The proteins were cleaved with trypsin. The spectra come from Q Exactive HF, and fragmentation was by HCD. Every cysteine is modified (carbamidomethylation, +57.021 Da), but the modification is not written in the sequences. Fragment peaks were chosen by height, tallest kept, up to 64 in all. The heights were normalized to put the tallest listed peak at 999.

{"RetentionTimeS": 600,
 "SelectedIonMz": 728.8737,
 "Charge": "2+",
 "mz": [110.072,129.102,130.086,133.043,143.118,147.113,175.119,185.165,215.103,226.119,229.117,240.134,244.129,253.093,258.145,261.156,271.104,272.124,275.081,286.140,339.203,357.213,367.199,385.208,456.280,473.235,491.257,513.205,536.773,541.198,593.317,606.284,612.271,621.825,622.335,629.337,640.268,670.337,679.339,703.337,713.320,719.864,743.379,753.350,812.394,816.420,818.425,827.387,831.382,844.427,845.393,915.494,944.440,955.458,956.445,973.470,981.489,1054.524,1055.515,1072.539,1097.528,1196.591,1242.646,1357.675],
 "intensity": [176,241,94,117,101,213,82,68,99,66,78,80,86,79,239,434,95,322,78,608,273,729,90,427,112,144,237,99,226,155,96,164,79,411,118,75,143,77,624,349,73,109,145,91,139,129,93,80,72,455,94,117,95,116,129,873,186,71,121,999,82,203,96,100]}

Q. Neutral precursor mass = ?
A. Mass (neutral) 1455.733 Da, computed as (m/z − 1.00728) × 2.

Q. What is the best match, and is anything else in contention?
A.
  VN[+0.9840]GIVETNRPDNK, 0.99

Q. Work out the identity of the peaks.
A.
- y9, 1072.539
- y8, 973.470
- a4, 357.213
- y12 2+, 679.339
- int N[+0.9840]GI, 286.140
- y7, 844.427
- y2, 261.156
- b4, 385.208
- y11 2+, 621.825
- b3, 272.124
- y1-H2O, 129.102
- y9 2+, 536.773
- y1, 147.113
- b11, 1196.591
- y6, 743.379
- y4, 473.235
- y8-NH3, 956.445
- y9-NH3, 1055.515
- y8-H2O, 955.458
- prec-H2O 2+, 719.864
- y12, 1357.675
- b2, 215.103
- y10 2+, 593.317
- y11, 1242.646
- y1-NH3, 130.086
- b4-H2O, 367.199
- a3, 244.129
- int VE, 229.117
- y12-H2O 2+, 670.337
- y5, 629.337
- y9-H2O, 1054.524